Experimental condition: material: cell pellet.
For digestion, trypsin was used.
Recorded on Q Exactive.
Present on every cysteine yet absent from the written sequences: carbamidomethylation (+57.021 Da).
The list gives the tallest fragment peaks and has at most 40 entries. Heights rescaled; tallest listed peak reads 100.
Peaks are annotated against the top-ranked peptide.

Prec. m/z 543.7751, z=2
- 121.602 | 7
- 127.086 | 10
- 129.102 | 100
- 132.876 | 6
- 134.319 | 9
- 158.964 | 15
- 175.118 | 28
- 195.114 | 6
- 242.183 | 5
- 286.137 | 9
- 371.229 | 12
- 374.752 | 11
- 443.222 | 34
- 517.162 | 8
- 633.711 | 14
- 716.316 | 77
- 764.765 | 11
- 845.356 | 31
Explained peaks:
716.316 → y6
845.356 → y7
175.118 → y1
371.229 → b3
242.183 → b2
Proposed peptides:
1. LKEPEEADR	0.90
Mods: none; Molecular formula: C45H75N13O18; Precursor error: +0.3 ppm; Share of listed intensity explained: 39%; Source protein: Cytochrome c-type biogenesis protein H TPR domain-containing protein (HMPREF9195_01788, A0AA87NQN6); Residues: 309-317; Measured neutral mass: 1085.536 Da